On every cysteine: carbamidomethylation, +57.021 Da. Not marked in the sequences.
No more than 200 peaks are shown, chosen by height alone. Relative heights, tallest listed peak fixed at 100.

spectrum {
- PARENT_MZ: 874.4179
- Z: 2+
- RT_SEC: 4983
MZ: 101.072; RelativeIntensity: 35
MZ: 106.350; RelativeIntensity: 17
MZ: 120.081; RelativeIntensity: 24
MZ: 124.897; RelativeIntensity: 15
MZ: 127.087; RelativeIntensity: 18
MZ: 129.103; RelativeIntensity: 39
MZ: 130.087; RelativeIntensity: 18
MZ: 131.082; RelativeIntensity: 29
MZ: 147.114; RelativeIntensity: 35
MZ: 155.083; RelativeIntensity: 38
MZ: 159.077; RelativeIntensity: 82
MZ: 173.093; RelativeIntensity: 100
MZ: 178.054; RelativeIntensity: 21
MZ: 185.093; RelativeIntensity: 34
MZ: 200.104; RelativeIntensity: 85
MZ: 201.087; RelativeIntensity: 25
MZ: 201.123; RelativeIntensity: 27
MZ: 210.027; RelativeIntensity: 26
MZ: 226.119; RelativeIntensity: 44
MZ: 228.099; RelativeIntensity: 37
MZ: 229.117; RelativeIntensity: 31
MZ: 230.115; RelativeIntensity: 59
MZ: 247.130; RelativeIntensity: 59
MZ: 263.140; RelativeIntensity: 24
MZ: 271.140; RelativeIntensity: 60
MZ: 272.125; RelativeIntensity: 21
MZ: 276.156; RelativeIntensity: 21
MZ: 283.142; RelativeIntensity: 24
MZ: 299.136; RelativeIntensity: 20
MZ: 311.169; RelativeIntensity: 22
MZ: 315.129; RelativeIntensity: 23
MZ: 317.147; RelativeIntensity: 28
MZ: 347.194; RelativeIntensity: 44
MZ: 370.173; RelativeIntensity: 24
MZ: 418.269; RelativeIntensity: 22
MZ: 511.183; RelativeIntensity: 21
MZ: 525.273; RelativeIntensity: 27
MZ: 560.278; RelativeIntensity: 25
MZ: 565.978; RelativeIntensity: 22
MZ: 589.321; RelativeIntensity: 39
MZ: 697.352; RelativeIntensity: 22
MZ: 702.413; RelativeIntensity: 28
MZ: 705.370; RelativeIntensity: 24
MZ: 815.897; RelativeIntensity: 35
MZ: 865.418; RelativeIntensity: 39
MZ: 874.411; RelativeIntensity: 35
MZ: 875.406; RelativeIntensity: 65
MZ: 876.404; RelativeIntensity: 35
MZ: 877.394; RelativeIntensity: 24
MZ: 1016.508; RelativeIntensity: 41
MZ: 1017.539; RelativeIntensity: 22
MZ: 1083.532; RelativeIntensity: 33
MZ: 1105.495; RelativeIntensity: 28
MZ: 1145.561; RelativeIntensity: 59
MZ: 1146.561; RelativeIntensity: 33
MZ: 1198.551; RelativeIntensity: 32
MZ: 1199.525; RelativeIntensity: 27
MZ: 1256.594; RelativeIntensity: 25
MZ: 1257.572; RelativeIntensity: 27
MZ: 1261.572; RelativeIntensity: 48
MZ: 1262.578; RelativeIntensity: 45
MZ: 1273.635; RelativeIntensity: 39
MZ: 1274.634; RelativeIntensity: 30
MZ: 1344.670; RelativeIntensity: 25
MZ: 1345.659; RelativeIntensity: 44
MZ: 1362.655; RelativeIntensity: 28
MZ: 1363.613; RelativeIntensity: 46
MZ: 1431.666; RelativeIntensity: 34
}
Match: SAASSAQEDAQLELAEK
Confidence: almost certain, 99%
Modifications: none | Molecular formula: C71H118N20O31 | Calculated mass: 1746.8272 Da | Precursor error: -3.4 ppm | Cleavages seen: 10 of 16 | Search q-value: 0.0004 | Order not shown by the fragments: S1-A2, Q7-Q11, E13-L14
Assigned peaks: immonium Q (101.07) | y1-H2O (129.10) | y1-NH3 (130.09) | a2 (131.08) | y1 (147.11) | b2 (159.08) | b3 (230.12) | y2 (276.16) | b4-H2O (299.14) | internal DAQ (315.13) | b4 (317.15) | y3 (347.19) | y5 (589.32) | y6 (702.41) | precursor-H2O^2 (865.42) | y11 (1273.64) | y11 isotope (1274.63) | y12 (1344.67)

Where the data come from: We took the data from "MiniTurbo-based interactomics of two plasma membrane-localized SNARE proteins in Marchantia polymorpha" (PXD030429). This sample is of Marchantia polymorpha origin. The study sets up miniTurbo-based proximity biotin labelling in the liverwort Marchantia polymorpha, using the plasma membrane SNARE proteins MpSYP12A and MpSYP13B as baits. Streptavidin pulldowns are compared with a Myc co-immunoprecipitation approach to identify candidate interactors of each SNARE. The peptides result from digestion with trypsin. Fragmentation: HCD; instrument: Q Exactive.